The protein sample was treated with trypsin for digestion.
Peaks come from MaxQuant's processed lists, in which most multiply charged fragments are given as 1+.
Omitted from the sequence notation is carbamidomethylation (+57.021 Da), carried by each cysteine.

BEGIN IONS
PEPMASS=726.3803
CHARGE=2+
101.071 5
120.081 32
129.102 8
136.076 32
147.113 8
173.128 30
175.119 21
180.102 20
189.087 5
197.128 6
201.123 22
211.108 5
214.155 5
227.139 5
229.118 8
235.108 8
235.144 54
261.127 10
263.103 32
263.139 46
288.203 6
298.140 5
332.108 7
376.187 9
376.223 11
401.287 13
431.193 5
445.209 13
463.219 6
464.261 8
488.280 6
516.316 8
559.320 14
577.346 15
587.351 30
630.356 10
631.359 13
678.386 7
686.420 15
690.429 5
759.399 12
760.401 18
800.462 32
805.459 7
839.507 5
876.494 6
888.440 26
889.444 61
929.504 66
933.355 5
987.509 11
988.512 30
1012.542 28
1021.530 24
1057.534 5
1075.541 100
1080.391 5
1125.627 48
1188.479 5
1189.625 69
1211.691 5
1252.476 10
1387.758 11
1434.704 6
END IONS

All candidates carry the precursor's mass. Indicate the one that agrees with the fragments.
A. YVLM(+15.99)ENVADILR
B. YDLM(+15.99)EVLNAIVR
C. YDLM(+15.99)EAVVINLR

Candidate A. Series b and y, matched ions: 11 for A, 1 for B and 2 for C.

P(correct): 0.99
Fragment ions:
imm(Y): 136.08
y1: 175.12
a2: 235.14
b2: 263.14
y2: 288.20
b3: 376.22
y3: 401.29
y4: 516.32
y5: 587.35
y6: 686.42
y7: 800.46
y8: 929.50
y9-CH4SO: 1012.54
y10-CH4SO: 1125.63
y10: 1189.63